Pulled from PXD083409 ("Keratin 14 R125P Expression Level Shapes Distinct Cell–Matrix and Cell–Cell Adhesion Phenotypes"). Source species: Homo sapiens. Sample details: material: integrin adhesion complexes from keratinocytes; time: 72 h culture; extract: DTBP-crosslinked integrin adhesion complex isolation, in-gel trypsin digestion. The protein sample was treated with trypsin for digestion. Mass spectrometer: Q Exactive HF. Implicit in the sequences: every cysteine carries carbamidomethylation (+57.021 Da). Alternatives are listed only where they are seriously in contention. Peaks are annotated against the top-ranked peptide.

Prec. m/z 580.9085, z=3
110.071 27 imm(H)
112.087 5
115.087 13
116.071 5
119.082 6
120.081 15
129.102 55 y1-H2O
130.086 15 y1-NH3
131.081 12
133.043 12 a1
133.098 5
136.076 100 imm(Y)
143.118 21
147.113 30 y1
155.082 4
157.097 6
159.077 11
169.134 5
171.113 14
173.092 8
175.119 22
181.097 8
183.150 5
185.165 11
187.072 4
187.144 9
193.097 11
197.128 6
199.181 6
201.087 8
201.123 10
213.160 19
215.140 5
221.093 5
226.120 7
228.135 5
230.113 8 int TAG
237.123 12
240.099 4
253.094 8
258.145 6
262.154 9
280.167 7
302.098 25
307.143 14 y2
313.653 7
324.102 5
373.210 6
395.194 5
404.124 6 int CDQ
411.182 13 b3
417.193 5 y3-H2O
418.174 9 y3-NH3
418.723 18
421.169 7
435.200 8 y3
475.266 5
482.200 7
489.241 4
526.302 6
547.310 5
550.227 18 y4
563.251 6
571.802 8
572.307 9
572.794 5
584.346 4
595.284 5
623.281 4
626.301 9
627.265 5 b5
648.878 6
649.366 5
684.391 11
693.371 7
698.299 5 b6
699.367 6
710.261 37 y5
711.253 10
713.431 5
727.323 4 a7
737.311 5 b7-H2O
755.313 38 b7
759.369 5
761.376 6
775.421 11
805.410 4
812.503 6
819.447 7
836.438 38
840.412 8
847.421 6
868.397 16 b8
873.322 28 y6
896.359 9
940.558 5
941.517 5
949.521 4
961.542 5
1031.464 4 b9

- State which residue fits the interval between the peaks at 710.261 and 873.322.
  The gap equals 163.061 and corresponds to tyrosine (Y), which has a residue mass of 163.063.

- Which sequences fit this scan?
  CIHN(deam)TAGIYCDQCK
Confidence: 0.95

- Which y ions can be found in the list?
  y1, y2, y3, y4, y5 and y6.

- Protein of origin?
  Laminin subunit gamma-2 (LAMC2, Q13753), residues 541 to 554.

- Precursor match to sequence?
  The calculated m/z is 580.9095, so the error is -1.7 ppm.